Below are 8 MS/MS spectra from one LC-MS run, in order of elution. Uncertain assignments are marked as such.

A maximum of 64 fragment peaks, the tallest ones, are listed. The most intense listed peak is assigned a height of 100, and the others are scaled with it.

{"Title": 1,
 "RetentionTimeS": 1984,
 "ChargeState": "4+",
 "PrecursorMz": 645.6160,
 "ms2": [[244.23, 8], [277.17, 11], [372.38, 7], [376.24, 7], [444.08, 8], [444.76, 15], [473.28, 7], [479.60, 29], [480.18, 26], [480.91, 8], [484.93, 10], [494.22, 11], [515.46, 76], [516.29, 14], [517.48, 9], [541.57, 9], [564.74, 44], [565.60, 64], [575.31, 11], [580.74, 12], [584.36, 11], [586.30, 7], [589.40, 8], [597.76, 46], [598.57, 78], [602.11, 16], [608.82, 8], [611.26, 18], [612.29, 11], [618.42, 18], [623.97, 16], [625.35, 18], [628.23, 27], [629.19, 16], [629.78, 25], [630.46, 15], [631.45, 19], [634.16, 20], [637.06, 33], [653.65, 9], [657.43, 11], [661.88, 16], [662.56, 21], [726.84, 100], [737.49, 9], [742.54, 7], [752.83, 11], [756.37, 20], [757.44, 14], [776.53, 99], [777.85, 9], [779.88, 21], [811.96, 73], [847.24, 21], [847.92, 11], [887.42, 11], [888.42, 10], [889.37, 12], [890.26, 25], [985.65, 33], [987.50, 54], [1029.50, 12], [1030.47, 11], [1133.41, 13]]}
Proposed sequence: unassigned

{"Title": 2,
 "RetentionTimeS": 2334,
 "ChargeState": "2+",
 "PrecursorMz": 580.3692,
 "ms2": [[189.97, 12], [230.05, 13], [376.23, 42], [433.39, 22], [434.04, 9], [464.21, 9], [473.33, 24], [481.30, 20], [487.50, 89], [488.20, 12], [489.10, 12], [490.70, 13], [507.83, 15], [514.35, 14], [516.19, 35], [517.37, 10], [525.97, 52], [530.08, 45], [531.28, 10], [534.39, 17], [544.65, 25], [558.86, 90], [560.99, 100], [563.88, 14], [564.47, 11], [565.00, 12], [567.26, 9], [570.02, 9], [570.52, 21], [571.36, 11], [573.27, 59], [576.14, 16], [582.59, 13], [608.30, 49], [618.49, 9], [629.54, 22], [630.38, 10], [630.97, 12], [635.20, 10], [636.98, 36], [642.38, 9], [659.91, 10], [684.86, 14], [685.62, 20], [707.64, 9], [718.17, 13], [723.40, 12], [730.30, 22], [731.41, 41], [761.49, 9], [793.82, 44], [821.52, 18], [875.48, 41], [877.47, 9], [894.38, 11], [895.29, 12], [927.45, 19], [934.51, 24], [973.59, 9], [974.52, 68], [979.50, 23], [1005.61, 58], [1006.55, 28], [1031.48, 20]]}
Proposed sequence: no confident match

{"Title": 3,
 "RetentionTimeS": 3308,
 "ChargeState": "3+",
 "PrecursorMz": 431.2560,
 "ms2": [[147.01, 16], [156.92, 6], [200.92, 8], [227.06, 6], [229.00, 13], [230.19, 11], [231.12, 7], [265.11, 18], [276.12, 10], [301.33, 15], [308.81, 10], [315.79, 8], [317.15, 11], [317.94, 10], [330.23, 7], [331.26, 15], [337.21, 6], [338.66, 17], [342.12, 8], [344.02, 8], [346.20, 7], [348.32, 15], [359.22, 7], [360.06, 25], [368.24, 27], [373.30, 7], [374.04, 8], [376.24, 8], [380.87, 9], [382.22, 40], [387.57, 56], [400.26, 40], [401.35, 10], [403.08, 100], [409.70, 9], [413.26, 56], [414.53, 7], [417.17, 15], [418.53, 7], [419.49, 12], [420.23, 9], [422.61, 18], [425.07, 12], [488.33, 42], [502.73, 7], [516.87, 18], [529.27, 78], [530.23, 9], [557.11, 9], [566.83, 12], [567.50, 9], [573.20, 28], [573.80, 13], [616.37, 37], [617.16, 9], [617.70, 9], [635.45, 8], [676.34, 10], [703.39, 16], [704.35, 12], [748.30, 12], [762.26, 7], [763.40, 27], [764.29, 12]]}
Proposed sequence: (+42.01)-M(+15.99)LLLFQSLLR
Probability correct: 0.35
Other contenders: nothing close
Ion assignments: 308.81 [y5++] | 338.66 [b5++] | 373.30 [y6-H2O++] | 382.22 [y6++] | 403.08 [b6++] | 488.33 [y4+] | 502.73 [b8++] | 529.27 [b4+] | 530.23 [b4+ M+1] | 616.37 [y5+] | 676.34 [b5+] | 763.40 [y6+] | 764.29 [y6+ M+1]

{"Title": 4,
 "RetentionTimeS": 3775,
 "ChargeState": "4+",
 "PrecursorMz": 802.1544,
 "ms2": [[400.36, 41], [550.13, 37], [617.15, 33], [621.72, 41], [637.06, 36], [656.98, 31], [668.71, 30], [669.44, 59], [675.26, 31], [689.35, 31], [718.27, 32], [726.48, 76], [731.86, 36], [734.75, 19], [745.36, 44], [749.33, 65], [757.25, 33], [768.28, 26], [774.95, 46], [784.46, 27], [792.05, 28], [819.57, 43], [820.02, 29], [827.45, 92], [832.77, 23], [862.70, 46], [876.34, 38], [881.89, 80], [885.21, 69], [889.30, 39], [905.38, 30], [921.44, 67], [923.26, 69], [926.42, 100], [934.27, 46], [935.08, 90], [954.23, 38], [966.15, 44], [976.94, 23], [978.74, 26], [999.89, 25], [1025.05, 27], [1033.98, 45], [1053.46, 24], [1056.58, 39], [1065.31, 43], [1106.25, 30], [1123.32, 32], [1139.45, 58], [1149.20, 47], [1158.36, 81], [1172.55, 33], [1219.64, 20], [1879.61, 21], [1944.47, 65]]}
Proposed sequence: unidentified

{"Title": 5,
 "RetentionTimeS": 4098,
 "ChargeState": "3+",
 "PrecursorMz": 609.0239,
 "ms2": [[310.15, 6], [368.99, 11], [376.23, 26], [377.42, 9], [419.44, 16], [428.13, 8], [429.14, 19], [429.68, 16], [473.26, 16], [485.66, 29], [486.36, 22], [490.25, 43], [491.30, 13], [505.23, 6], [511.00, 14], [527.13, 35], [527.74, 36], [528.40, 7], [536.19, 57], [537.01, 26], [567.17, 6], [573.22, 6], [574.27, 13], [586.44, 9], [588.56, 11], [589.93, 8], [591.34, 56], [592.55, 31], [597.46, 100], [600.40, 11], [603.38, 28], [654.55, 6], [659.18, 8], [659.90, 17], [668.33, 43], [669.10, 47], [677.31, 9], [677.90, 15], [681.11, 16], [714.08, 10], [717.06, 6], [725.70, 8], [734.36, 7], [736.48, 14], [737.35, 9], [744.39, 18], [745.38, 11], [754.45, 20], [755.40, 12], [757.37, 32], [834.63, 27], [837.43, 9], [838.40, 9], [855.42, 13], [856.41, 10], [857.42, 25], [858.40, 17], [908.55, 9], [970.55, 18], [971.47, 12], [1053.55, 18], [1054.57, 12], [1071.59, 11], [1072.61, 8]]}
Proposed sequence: (+229.16)-M(+15.99)TIYTLSHGSLK(+229.16)
Probability correct: 0.30
Other contenders: nothing close
Ion assignments: 376.23 [y1+] | 377.42 [y1+ M+1] | 429.14 [y6++] | 485.66 [y7++] | 528.40 [b7++] | 536.19 [y8++] | 573.22 [b3-H2O+] | 591.34 [b3+] | 659.90 [b10-H2O++] | 669.10 [b10++] | 725.70 [b11++] | 754.45 [b4+] | 755.40 [b4+ M+1] | 837.43 [b5-H2O+] | 855.42 [b5+] | 857.42 [y6+] | 858.40 [y6+ M+1] | 970.55 [y7+] | 971.47 [y7+ M+1] | 1071.59 [y8+] | 1072.61 [y8+ M+1]

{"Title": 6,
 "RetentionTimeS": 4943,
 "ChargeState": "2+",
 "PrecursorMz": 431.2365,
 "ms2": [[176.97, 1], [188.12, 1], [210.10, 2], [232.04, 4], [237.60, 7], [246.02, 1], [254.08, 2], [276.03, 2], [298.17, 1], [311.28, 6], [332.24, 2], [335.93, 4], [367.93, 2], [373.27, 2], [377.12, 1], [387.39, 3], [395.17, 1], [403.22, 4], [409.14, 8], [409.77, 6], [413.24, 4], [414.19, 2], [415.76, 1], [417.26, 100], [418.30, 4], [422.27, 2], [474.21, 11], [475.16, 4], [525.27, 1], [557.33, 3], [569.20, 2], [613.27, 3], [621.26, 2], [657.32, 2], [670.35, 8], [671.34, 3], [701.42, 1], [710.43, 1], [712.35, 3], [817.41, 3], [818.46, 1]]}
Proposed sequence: not identified

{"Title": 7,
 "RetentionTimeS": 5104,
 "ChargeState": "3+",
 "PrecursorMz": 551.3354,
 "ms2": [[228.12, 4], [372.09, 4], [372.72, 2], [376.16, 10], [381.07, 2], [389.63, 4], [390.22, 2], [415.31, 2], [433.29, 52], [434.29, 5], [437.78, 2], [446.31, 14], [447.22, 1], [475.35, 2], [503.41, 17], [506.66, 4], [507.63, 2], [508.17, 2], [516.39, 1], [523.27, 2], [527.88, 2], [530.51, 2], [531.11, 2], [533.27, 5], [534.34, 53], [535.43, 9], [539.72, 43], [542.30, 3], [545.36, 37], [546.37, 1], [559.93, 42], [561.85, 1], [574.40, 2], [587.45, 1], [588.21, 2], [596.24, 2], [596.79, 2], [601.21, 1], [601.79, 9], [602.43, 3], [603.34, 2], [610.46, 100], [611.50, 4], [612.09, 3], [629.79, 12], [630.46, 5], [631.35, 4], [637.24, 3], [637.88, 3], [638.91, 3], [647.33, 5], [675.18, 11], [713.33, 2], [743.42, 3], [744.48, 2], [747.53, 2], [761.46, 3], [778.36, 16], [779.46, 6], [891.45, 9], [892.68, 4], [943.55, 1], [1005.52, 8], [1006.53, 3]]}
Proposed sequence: (+229.16)-LDESSK(+229.16)TGK(+229.16)
Probability correct: 0.80
Other contenders: nothing close
Ion assignments: 376.16 [y1+] | 433.29 [y2+] | 434.29 [y2+ M+1] | 446.31 [y4++] | 533.27 [y6++] | 534.34 [y3+] | 535.43 [y3+ M+1] | 545.36 [precursor-H2O+++] | 559.93 [b6++] | 601.79 [b7-NH3++ or b7-H2O++] | 610.46 [b7++] | 629.79 [b8-H2O++] | 638.91 [b8++] | 743.42 [b5-H2O+] | 744.48 [b5-H2O+ M+1] | 761.46 [b5+] | 891.45 [y4+]

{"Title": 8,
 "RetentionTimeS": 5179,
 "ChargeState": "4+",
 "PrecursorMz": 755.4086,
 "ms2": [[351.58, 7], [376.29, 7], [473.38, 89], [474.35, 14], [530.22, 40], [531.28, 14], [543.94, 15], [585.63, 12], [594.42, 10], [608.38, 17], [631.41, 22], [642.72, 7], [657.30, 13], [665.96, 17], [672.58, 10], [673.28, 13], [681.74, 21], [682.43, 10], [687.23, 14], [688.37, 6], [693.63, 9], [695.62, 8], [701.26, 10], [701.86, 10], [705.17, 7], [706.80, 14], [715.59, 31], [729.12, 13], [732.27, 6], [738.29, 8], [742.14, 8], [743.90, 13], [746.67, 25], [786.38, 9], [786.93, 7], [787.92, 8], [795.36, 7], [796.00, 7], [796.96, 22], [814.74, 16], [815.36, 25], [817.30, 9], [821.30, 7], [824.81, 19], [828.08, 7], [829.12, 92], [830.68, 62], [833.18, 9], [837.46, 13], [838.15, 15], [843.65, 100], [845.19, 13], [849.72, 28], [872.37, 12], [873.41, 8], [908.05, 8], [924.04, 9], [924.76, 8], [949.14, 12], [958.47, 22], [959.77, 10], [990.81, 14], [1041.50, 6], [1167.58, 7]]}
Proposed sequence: no reliable match

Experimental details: The analysed material came from Escherichia coli. Conditions of this sample: strain: DH5-alpha; material: cell lysate digest; medium: LB broth. The digest was prepared with trypsin. The instrument was Orbitrap Fusion, and the fragmentation method was CID. Fragment tolerance: 0.5 m/z.